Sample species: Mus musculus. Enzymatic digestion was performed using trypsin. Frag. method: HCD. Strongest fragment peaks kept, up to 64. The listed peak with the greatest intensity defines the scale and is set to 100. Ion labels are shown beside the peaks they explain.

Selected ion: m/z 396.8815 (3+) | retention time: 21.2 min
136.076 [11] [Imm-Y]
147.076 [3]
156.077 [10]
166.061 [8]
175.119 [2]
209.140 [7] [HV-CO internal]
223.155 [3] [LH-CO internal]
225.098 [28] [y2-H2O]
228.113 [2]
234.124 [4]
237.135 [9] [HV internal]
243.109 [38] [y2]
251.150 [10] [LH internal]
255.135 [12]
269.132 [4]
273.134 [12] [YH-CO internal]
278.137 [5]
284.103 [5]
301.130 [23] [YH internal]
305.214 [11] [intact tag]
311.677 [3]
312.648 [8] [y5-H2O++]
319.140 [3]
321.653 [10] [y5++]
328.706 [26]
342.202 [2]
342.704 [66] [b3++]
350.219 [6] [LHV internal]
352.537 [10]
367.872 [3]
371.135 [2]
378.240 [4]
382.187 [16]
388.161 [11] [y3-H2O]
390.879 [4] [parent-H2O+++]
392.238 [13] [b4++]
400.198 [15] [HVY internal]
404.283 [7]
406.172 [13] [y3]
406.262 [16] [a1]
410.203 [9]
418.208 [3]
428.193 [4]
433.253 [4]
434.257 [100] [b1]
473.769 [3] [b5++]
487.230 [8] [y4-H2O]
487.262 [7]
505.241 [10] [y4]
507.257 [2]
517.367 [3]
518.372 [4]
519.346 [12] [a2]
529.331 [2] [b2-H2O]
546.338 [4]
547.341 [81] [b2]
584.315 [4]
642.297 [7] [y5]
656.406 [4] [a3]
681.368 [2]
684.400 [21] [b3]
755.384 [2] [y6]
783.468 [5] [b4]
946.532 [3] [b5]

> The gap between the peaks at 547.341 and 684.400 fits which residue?
The spacing comes out at 137.059. That corresponds to histidine (H), residue mass 137.059.

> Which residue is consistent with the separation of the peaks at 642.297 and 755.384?
The residue mass of leucine or isoleucine (L/I) is 113.084, which matches the gap of 113.087.

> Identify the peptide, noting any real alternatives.
(+304.21)-ELHVYHS
Confidence: good

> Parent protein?
Volume-regulated anion channel subunit LRRC8B (Lrrc8b, Q5DU41), residues 467 to 473.

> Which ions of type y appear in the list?
y2, y3, y4, y5 and y6.